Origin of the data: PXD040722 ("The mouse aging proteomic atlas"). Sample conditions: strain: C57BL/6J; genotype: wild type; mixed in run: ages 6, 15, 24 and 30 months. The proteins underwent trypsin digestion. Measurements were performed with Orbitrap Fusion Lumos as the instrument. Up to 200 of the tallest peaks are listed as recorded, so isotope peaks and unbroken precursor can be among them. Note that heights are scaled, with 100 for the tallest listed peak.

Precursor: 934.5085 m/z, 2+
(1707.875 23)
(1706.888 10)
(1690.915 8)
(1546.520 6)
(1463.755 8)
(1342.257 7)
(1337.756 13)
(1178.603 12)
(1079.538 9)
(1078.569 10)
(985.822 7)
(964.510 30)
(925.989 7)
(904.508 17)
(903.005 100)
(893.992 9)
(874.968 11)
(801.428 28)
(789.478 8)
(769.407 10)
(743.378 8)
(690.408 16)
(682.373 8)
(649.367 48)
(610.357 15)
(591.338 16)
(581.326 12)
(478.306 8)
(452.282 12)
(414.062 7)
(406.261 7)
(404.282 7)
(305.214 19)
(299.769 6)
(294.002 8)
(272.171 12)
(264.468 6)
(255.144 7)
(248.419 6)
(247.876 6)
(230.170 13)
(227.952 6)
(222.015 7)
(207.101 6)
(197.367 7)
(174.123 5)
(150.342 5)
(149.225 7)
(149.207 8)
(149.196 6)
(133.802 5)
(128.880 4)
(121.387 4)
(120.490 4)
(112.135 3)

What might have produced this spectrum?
{"(tmtpro)-TGQVVDISDTIYPR": "99%"}

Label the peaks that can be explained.
272.171 [y2]; 649.367 [y5]; 964.510 [y8]; 1079.538 [y9]; 1178.603 [y10]; 406.261 [b1]; 591.338 [b3]; 690.408 [b4]; 789.478 [b5]; 904.508 [b6]; 255.144 [y2-NH3]; 925.989 [precursor-NH3++]; 305.214 [whole tag]